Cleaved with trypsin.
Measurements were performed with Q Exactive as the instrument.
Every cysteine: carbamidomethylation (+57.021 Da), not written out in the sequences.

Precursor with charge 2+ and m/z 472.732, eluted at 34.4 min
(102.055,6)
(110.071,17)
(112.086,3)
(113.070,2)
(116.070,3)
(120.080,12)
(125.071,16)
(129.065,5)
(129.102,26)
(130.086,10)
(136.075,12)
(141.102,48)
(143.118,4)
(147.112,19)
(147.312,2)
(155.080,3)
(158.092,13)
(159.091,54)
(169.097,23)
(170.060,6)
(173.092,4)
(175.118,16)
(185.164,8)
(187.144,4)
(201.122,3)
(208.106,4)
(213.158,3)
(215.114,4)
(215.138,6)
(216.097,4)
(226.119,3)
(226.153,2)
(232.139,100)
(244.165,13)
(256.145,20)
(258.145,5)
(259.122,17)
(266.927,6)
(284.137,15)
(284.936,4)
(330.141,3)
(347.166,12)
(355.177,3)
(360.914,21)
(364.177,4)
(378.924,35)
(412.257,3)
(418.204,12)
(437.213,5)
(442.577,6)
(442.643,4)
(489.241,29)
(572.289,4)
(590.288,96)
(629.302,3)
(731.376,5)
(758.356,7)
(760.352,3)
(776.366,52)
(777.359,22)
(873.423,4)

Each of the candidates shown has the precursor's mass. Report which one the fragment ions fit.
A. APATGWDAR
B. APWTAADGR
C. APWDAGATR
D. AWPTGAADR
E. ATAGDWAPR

B fits best.

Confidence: high, 99%
Peak assignments: immonium R-NH3 = 112.086, a2 = 141.102, internal-TA-H2O = 155.080, y1-NH3 = 158.092, immonium W = 159.091, b2 = 169.097, internal-TA = 173.092, y1 = 175.118, y2-NH3 = 215.114, y2 = 232.139, internal-PW-CO = 256.145, internal-PW = 284.137, y3-NH3 = 330.141, y3 = 347.166, b3 = 355.177, y4 = 418.204, y8++ = 437.213, y5 = 489.241, y6 = 590.288, y7-H2O = 758.356, y7 = 776.366, y8 = 873.423